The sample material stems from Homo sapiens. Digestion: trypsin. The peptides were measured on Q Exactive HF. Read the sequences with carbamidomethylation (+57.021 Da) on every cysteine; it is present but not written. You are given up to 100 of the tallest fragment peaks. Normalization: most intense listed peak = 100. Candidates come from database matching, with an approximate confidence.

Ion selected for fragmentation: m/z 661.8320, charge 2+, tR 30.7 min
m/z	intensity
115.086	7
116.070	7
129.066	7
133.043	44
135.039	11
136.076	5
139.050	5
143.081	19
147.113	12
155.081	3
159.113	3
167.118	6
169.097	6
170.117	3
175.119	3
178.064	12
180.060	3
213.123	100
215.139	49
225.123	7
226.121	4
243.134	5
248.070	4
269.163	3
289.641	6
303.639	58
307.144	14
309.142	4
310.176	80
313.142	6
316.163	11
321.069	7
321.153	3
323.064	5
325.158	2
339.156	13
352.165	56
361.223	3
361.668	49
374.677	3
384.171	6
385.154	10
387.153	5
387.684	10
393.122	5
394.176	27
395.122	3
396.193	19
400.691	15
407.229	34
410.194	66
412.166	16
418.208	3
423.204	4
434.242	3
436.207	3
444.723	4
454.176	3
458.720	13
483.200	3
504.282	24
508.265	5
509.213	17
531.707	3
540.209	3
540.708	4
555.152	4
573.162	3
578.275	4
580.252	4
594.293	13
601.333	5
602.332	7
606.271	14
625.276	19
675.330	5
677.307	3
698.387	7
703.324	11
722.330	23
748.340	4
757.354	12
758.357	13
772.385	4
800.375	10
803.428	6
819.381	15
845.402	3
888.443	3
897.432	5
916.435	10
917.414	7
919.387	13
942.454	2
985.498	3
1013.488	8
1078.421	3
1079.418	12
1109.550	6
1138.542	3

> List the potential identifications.
AAAPGPCPPPPPPP
Chance of being right: 0.99

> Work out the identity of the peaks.
y1 = 116.070; y2 = 213.123; y3 = 310.176; y4 = 407.229; y5 = 504.282; y6 = 601.333; y7 = 698.387; y11 = 1109.550; b2 = 143.081; b7 = 625.276; b8 = 722.330; b9 = 819.381; b10 = 916.435; b11 = 1013.488; a2 = 115.086; a10 = 888.443; a11 = 985.498; internal-PGPC = 412.166; internal-PGPCPP = 606.271; imm(C(cam)) = 133.043

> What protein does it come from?
Transmembrane glycoprotein NMB (GPNMB, Q14956), residues 317 to 330.

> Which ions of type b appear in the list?
b2, b7, b8, b9, b10 and b11.

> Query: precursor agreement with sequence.
We calculate m/z 661.8317, so the error is +0.4 ppm.